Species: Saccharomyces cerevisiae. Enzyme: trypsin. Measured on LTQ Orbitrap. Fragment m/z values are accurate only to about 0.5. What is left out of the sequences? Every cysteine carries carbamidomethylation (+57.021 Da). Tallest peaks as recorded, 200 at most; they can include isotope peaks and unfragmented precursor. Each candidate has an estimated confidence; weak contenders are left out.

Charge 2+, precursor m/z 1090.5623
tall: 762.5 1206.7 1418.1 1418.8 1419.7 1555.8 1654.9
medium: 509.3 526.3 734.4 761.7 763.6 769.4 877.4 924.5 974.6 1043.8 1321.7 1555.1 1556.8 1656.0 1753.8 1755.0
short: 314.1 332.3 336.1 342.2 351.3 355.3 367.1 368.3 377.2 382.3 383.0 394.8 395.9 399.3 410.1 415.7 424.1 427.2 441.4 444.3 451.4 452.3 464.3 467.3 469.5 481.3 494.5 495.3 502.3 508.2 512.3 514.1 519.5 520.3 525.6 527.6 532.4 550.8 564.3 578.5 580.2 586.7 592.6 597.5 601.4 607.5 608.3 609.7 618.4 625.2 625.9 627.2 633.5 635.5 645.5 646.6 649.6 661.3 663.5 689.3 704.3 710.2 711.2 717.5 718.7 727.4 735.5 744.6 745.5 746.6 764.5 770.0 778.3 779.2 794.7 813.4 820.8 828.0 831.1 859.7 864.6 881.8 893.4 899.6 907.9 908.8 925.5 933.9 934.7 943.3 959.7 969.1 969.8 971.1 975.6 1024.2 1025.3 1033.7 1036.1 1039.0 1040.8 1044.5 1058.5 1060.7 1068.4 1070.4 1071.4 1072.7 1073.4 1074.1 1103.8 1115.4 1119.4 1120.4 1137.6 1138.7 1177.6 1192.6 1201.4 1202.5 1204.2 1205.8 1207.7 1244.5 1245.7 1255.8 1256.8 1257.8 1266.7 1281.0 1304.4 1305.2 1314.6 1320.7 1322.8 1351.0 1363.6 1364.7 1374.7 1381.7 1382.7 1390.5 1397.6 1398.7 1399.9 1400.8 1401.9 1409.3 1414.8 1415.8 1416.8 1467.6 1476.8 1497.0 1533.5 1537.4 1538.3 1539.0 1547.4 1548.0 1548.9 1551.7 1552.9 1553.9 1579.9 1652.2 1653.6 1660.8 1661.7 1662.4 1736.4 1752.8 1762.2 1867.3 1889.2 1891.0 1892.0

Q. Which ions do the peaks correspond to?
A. {"1043.8": "y_9", "1206.7": "y_10", "1321.7": "y_11", "1418.8": "y_12", "1555.8": "y_13", "1753.8": "y_15", "877.4": "y_15++", "969.8": "y_17++", "762.5": "b_8", "974.6": "b_10", "625.9": "b_12++", "607.5": "b_7-H2O", "744.6": "b_8-H2O", "734.4": "a_8", "1654.9": "y_14 or b_16", "763.6": "b_8 isotope", "975.6": "b_10 isotope", "1207.7": "y_10 isotope", "1322.8": "y_11 isotope", "1419.7": "y_12 isotope", "1556.8": "y_13 isotope"}

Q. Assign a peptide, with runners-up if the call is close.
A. GGQAIVVHPDYLYGAITEDR[Label:13C(6)], probability 99%